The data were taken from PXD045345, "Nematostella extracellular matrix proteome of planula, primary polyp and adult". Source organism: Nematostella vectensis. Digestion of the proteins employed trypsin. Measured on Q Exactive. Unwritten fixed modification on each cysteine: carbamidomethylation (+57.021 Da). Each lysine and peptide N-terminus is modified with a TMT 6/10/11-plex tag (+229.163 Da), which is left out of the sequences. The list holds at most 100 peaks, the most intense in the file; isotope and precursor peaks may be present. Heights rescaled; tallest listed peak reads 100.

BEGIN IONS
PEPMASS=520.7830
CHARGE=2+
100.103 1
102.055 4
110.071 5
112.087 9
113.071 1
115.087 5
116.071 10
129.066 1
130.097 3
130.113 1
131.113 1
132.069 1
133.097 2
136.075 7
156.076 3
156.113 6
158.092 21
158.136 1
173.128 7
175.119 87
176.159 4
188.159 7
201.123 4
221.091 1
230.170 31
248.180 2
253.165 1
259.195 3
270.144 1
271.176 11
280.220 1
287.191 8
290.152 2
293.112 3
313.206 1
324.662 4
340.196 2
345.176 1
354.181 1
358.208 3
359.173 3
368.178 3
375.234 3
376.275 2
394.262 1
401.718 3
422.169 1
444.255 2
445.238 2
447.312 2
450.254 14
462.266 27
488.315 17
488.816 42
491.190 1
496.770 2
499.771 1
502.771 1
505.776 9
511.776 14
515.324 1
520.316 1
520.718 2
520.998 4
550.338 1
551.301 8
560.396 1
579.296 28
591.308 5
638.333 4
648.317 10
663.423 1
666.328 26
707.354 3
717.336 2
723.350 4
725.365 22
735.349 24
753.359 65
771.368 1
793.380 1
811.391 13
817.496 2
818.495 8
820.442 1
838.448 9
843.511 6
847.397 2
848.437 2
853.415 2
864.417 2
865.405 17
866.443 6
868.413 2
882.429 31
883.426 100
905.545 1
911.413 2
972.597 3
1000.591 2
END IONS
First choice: GYESSIR, probability 0.99
PTMs: only the fixed ones
Molecular formula: C42[13C]4H74N11[15N]O15
Calculated mass: 1039.5501 Da
Share of listed intensity explained: 55%
Backbone bonds with an ion: 6 of 6
Protein match: SRCR domain-containing protein (NEMVEDRAFT_v1g94840, A7RVH2)
Location: 74-80
Taxon: Nematostella vectensis
Measured neutral mass: 1039.551 Da
Order not fixed by the main ion series: none
Peak identities: 102.055 Imm-E, 112.087 Imm-R-NH3, 136.075 Imm-Y, 158.092 y1-NH3, 173.128 int. SI-CO, 175.119 y1, 201.123 int. SI, 230.170 intact tag, 259.195 a1, 271.176 y2-NH3, 287.191 b1, 293.112 int. YE, 358.208 y3-NH3, 375.234 y3, 444.255 y4-H2O, 445.238 y4-NH3, 450.254 b2, 462.266 y4, 511.776 parent-H2O(2+), 551.301 a3, 579.296 b3, 591.308 y5, 638.333 a4, 648.317 b4-H2O, 666.328 b4, 725.365 a5, 735.349 b5-H2O, 753.359 b5, 838.448 a6, 848.437 b6-H2O, 866.443 b6